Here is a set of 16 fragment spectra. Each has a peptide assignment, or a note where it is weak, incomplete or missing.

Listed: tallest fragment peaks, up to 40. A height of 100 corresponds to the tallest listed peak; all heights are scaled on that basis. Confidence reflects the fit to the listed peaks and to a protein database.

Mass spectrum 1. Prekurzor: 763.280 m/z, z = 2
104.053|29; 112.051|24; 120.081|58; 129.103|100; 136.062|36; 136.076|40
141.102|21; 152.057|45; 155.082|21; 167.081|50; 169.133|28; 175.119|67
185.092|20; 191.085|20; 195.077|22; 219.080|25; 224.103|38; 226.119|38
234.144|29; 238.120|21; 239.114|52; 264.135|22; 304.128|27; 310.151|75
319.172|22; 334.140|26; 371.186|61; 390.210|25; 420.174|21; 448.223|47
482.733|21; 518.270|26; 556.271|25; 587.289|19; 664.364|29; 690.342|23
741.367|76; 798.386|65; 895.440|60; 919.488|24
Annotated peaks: 104.053 -> immonium M, 120.081 -> immonium F, 155.082 -> int. PG, 175.119 -> y1, 191.085 -> a2, 219.080 -> b2, 319.172 -> y3, 371.186 -> y9-H3PO4++, 390.210 -> y4, 420.174 -> y9++, 448.223 -> y11-H3PO4++, 518.270 -> y6, 587.289 -> y7-H3PO4, 741.367 -> y9-H3PO4, 798.386 -> y10-H3PO4, 895.440 -> y11-H3PO4
Likeliest peptide: MSFS[Phospho]PGPGS[Phospho]GAASGR (prob. 95%)

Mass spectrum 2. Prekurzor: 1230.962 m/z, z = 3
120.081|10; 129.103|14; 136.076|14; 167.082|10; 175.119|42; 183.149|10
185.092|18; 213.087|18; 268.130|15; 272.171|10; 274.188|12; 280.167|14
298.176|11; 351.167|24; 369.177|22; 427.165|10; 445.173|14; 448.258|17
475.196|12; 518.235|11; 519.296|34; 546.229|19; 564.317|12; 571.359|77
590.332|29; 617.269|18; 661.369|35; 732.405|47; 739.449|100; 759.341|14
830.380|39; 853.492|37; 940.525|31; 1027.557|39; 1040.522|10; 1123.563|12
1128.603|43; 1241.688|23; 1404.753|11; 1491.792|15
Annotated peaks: -
Likeliest peptide: unknown

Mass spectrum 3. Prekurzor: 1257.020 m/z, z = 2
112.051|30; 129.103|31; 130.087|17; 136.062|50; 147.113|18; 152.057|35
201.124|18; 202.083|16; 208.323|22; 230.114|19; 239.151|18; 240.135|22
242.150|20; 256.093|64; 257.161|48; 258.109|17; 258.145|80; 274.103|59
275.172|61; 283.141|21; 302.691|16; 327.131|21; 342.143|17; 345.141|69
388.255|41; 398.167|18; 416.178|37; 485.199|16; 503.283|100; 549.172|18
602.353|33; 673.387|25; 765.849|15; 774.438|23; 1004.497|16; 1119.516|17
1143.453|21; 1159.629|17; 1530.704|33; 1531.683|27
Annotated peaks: -
Likeliest peptide: unassigned

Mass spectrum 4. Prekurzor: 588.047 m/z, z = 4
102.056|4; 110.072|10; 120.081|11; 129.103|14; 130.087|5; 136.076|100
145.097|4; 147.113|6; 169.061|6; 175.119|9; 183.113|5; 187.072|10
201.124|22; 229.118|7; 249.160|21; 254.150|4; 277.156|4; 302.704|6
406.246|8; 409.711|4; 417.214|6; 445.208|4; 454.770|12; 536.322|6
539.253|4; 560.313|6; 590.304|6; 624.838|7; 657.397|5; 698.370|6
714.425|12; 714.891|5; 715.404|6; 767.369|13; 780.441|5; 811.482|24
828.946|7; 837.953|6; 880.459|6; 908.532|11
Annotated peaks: -
Likeliest peptide: unknown

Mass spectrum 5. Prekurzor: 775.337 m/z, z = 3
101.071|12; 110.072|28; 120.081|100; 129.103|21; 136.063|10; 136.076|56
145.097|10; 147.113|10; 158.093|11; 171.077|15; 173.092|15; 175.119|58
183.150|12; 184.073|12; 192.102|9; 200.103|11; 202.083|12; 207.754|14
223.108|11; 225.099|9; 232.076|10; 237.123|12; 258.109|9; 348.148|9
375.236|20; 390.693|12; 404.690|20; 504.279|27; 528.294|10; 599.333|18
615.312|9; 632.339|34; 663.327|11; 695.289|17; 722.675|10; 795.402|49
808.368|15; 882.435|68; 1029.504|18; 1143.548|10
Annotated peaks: 101.071 -> immonium Q, 110.072 -> immonium H, 120.081 -> immonium F, 136.076 -> immonium Y, 158.093 -> y1-NH3, 175.119 -> y1, 184.073 -> int. SN-H2O, 202.083 -> int. SN, 225.099 -> int. HS, 237.123 -> a2, 258.109 -> int. QE, 348.148 -> b6-H3PO4++, 375.236 -> y3, 404.690 -> b7-H3PO4++, 504.279 -> y4, 615.312 -> y5-NH3, 632.339 -> y5, 695.289 -> b6-H3PO4, 795.402 -> y6, 882.435 -> y7, 1029.504 -> y8, 1143.548 -> y9
Likeliest peptide: YTHS[Phospho]HSISTSNFSYQETVR (prob. 45%); alternatively YTHSHS[Phospho]ISTSNFSYQETVR (prob. 30%); alternatively YT[Phospho]HSHSISTSNFSYQETVR (prob. 20%)
Same sequence; the site is what is uncertain.

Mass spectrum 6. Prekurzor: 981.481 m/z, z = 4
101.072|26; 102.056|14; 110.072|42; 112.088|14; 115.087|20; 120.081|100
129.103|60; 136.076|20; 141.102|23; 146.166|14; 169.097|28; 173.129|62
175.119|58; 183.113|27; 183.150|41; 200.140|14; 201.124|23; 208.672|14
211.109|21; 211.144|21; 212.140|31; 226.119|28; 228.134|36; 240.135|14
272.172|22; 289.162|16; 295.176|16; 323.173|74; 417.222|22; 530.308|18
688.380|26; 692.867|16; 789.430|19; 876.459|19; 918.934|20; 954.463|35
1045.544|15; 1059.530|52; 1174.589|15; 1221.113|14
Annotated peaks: -
Likeliest peptide: no peptide assigned

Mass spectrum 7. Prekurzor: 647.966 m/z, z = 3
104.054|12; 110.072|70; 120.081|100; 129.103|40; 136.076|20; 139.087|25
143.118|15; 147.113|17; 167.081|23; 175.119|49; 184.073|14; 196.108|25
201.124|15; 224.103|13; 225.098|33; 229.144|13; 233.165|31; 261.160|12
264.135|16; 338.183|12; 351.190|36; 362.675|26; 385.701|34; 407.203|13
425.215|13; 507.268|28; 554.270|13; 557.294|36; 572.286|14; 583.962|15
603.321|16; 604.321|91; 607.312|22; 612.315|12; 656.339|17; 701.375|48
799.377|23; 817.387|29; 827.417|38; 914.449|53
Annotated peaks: 110.072 -> immonium H, 120.081 -> immonium F, 175.119 -> y1, 201.124 -> int. SI, 225.098 -> b2, 338.183 -> b3, 351.190 -> y7++, 385.701 -> y8-H3PO4++, 407.203 -> b4-H2O, 425.215 -> b4, 507.268 -> y5, 554.270 -> b5-H2O, 572.286 -> b5, 604.321 -> y6, 701.375 -> y7, 799.377 -> b8-H2O, 817.387 -> b8, 827.417 -> y9-H3PO4, 914.449 -> y10-H3PO4
Likeliest peptide: HSISFTSGLSGS[Phospho]PPGAGFR (prob. 98%)

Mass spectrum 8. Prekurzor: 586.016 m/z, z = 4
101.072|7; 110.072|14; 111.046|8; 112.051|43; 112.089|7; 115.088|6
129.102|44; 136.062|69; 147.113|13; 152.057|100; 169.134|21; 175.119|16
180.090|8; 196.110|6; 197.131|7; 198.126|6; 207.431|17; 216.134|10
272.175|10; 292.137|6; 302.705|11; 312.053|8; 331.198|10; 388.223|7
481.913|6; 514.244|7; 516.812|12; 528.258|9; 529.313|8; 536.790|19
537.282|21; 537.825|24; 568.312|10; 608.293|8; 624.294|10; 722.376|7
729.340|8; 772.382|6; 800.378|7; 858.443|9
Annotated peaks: -
Likeliest peptide: no peptide assigned

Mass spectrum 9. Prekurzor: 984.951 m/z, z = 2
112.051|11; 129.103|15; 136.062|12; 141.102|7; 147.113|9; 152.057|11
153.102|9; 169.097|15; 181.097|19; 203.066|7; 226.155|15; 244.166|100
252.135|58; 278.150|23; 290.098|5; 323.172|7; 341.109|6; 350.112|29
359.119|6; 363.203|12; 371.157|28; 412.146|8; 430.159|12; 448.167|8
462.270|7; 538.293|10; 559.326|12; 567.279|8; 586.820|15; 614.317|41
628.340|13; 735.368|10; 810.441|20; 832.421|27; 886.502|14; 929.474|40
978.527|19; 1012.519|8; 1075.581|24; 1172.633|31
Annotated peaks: 129.103 -> y1-H2O, 141.102 -> int. AP-CO, 147.113 -> y1, 169.097 -> int. AP, 203.066 -> b2, 226.155 -> y2-H2O, 244.166 -> y2, 290.098 -> b3, 350.112 -> int. PAT[Phospho], 359.119 -> b4-H2O, 363.203 -> int. PPPA, 371.157 -> int. PSAD, 430.159 -> b5-H2O, 448.167 -> b5, 462.270 -> int. PPAPV, 538.293 -> y11++, 559.326 -> int. PPPAPV, 567.279 -> int. PVPSAD, 586.820 -> y12++, 614.317 -> y6, 628.340 -> y13-H3PO4++, 810.441 -> y8, 978.527 -> y10, 1075.581 -> y11, 1172.633 -> y12
Likeliest peptide: SDSSAPAT[Phospho]PPPAPVPSADPK (prob. 98%)

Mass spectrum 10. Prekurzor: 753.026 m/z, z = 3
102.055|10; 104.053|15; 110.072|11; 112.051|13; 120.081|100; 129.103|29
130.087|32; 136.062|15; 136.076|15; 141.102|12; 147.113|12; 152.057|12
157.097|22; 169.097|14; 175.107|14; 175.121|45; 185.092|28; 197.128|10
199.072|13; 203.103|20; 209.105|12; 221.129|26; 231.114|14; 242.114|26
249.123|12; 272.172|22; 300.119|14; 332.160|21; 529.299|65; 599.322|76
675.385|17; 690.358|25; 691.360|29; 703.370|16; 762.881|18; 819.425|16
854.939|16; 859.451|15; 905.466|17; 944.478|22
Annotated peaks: -
Likeliest peptide: not identified

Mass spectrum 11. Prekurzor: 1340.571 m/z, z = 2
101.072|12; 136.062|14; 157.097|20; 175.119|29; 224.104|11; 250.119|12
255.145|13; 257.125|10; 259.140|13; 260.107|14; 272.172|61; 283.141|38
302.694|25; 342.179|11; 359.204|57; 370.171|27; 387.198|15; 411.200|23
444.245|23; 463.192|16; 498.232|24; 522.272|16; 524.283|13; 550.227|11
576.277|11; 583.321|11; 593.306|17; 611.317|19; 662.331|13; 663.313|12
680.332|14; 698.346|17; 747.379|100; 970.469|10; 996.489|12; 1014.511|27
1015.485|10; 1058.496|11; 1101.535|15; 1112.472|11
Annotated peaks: -
Likeliest peptide: no peptide assigned

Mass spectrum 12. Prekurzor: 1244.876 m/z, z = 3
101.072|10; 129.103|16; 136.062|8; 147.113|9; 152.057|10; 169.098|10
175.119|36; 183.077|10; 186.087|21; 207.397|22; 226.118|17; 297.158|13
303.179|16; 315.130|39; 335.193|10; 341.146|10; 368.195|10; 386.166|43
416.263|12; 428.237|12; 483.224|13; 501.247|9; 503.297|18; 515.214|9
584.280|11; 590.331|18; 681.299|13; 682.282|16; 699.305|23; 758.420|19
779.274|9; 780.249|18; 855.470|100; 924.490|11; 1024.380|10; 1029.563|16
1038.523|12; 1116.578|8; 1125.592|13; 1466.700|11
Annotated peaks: -
Likeliest peptide: unknown

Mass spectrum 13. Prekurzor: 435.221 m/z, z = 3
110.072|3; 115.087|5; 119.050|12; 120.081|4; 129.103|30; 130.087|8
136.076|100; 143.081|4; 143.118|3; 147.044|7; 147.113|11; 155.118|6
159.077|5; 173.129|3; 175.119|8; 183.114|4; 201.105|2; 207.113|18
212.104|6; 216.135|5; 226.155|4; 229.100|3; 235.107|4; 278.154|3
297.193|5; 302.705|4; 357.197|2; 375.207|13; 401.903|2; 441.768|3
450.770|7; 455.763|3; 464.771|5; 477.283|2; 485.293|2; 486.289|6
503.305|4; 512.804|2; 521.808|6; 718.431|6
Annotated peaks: 115.087 -> int. AA-CO, 129.103 -> y1-H2O, 130.087 -> y1-NH3, 136.076 -> immonium Y, 143.081 -> int. AA, 147.113 -> y1, 201.105 -> int. PM-CO, 207.113 -> a2, 216.135 -> int. SK, 226.155 -> int. KP, 229.100 -> int. PM, 235.107 -> b2, 278.154 -> y2, 357.197 -> y3-H2O, 375.207 -> y3, 450.770 -> y8-H3PO4++, 464.771 -> b9-H3PO4++, 485.293 -> y4-H2O, 503.305 -> y4, 521.808 -> y10-H3PO4++, 718.431 -> y6
Likeliest peptide: YAAS[Phospho]ISKKPMK (prob. 90%); alternatively YAASIS[Phospho]KKPMK (prob. 5%)
Same sequence; the site is what is uncertain.

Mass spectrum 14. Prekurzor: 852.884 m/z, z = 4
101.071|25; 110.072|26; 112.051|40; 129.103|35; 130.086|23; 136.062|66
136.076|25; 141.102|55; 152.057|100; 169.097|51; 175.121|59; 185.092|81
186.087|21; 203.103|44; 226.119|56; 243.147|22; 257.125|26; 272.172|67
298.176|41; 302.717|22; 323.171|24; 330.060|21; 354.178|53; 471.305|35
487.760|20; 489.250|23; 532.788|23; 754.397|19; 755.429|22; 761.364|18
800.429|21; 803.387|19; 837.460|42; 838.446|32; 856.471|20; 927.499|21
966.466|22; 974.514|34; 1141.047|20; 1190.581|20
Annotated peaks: -
Likeliest peptide: unassigned

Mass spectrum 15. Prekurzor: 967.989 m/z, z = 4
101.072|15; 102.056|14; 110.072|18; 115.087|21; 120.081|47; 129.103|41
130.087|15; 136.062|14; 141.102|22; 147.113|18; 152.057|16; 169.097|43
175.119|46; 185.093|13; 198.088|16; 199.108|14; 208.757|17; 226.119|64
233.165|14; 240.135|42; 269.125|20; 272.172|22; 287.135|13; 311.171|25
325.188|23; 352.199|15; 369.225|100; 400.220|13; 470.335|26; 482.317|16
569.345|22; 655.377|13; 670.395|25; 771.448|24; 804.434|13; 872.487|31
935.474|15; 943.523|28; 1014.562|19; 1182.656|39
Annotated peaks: -
Likeliest peptide: unassigned

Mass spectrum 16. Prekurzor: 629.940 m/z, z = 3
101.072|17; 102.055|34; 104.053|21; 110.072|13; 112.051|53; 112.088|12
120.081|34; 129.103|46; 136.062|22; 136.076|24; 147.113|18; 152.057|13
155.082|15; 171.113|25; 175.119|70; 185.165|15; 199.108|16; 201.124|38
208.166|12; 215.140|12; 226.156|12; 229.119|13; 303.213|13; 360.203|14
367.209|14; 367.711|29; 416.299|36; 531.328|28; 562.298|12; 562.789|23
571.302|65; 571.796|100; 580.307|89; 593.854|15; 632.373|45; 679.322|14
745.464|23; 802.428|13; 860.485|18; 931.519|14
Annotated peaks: 102.055 -> immonium E, 104.053 -> immonium M, 112.088 -> immonium R-NH3, 171.113 -> a2, 175.119 -> y1, 199.108 -> b2, 303.213 -> y2, 416.299 -> y3, 531.328 -> y4, 632.373 -> y5, 745.464 -> y6, 860.485 -> y7, 931.519 -> y8
Likeliest peptide: TPMDS[Phospho]DTEADLTDIKR (prob. 65%); alternatively TPMDSDT[Phospho]EADLTDIKR (prob. 20%); alternatively T[Phospho]PMDSDTEADLTDIKR (prob. 15%)
Same sequence; the site is what is uncertain.

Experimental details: The sample was sourced from Neurospora crassa. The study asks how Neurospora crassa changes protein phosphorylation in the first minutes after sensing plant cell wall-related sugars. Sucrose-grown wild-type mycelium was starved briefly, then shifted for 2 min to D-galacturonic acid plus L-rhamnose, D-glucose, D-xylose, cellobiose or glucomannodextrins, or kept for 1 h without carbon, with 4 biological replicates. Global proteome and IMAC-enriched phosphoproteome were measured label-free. Data were collected on Q Exactive.